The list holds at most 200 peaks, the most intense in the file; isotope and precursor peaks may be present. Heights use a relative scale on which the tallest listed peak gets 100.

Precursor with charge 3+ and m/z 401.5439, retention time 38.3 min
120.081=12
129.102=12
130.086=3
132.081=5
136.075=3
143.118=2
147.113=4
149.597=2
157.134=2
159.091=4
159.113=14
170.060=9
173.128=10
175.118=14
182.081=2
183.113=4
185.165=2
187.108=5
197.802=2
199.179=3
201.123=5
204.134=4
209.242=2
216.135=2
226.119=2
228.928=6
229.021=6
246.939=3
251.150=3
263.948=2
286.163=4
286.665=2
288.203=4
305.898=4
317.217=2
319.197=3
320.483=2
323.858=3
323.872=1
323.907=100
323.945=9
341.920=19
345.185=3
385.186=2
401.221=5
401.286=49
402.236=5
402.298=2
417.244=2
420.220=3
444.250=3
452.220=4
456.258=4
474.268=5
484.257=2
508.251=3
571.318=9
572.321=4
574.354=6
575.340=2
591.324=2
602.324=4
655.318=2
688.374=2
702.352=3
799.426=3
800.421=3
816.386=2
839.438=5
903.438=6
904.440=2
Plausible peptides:
#1 LSVSNM(+15.99)VHTAK (confidence 90%)
Modified residues: oxidation on M6 | Molecular formula: C50H87N15O17S | Theoretical neutral mass: 1201.6125 Da | Error: -2.2 ppm | Explained intensity: 16% | Bonds covered: 7 of 10 | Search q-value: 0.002 | From protein: Rab3 GTPase-activating protein catalytic subunit (RAB3GAP1, Q15042) | Measured neutral mass: 1201.610 Da
Ion assignments: 129.10 = y1-18 | 130.09 = y1-17 | 147.11 = y1 | 173.13 = a2 | 183.11 = b2-18 | 201.12 = b2 | 319.20 = y3 | 420.22 = y8-64(2+) | 452.22 = y8(2+) | 456.26 = y4 | 702.35 = y6 | 816.39 = y7 | 839.44 = y8-64 | 903.44 = y8 | 904.44 = y8 13C

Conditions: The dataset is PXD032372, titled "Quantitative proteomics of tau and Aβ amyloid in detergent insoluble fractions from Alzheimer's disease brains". The material is from Homo sapiens. Conditions of this sample: material: frontal cortex; clinical group: Alzheimer's disease. Digestion: trypsin. The instrument was Orbitrap Eclipse, and the fragmentation method was HCD.